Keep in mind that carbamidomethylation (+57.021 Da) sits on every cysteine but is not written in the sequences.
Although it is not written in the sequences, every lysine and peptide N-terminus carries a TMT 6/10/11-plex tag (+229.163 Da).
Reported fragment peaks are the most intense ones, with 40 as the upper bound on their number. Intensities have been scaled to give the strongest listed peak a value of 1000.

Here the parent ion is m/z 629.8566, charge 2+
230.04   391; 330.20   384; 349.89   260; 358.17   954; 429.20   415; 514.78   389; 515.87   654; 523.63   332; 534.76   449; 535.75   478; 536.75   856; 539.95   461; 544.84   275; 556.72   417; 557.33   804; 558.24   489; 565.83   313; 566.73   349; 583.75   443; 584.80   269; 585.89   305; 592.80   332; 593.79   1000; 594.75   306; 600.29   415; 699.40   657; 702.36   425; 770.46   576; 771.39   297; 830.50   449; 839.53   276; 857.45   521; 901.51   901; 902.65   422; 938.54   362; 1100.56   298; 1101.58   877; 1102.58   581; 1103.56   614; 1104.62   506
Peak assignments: 702.36 (y(7)); 830.50 (y(8) +Q); 901.51 (y(9) +A); 358.17 (b(1) +Q); 429.20 (b(2) +A); 557.33 (b(3) +Q); 699.40 (b(5) +AA); 770.46 (b(6) +A); 857.45 (b(7) +S); 839.53 (b(7)-H2O); 938.54 (b(8)-H2O); 330.20 (a(1)); 771.39 (b(6) iso1); 902.65 (y(9) iso1)
Candidate: QAQAAASVQR - firm, 99%
Chemical formula: C49[13C]4H92N17[15N]O17
Theoretical neutral mass: 1257.6992 Da
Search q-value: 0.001
Organism: Pelagomonas calceolata
Precursor neutral mass: 1257.699 Da

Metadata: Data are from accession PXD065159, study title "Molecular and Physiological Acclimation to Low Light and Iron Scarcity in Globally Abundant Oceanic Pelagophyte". Sample organism: Pelagomonas calceolata. The sample: strain: CCMP1756; material: cells; medium: Aquil synthetic seawater; mixed conditions: iron replete, deplete and resupply at high and low light, day and night, plus pooled reference; fraction: 3. Enzyme used for proteolysis: trypsin. Acquisition: CID on LTQ Orbitrap Velos. Fragments were measured at unit resolution, so match them within 0.5 m/z.